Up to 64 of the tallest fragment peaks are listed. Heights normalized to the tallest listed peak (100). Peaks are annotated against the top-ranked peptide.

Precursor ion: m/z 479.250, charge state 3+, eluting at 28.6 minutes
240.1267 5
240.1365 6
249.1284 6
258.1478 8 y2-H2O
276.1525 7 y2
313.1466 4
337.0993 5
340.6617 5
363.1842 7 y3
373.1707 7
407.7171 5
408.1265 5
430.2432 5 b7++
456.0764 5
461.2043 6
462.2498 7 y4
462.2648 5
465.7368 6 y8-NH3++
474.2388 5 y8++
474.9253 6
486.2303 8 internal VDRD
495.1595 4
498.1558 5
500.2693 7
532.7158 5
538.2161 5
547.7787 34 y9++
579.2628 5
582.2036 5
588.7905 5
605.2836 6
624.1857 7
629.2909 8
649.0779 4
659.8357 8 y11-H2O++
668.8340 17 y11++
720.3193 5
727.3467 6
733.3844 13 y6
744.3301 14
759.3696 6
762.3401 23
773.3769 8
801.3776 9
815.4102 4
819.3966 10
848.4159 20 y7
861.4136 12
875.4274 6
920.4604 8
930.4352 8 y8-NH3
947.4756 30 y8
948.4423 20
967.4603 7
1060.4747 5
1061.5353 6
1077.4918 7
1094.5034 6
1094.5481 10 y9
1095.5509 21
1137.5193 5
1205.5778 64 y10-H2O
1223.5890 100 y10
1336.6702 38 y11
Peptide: VIEFVDRDVSEK, secure, 99%
Chemical formula: C63H102N16O22 | Matched intensity: 55% | Bond coverage: 10 of 11 | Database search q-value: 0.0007 | Species: Caulobacter vibrioides | Termini: one end was not made by the enzyme

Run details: Derived from Caulobacter vibrioides NA1000. Experimental condition: strain: NA1000; material: whole cells. The proteins had been digested by trypsin. Data acquired on timsTOF Pro.